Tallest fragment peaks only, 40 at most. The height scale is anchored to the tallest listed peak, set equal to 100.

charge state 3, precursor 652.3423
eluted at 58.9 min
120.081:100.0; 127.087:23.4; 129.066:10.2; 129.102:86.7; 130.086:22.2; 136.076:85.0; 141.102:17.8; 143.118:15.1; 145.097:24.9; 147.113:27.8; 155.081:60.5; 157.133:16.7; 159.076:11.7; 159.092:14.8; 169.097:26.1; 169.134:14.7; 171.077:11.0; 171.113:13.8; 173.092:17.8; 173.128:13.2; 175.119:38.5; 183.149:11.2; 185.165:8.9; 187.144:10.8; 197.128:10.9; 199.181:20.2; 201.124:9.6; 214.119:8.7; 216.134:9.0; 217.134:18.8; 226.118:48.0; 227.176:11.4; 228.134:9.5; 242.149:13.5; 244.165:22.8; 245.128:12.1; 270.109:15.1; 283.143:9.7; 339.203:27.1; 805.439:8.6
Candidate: ATDPQLLYFTSGTTSKPK - 60%; else anything else - 40%
Precursor neutral mass: 1954.005 Da
Ions assigned: F immonium (120.081) | y1-H2O (129.102) | Y immonium (136.076) | b2-H2O (155.081) | int PQ (226.118) | y1 (147.113) | int PQL (339.203) | a2 (145.097) | y2 (244.165) | y1-NH3 (130.086) | int LL-CO (199.181) | b2 (173.092) | b3-H2O (270.109) | int QL (242.149) | int GT (159.076) | int LL (227.176) | int SK (216.134) | y8 (805.439)

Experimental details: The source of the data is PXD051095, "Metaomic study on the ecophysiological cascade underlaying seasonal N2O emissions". Sample conditions: organism: wastewater treatment plant microbial community; extract: total protein, tryptic peptides. The digest was prepared with trypsin. Which instrument and fragmentation? Q Exactive Plus and HCD.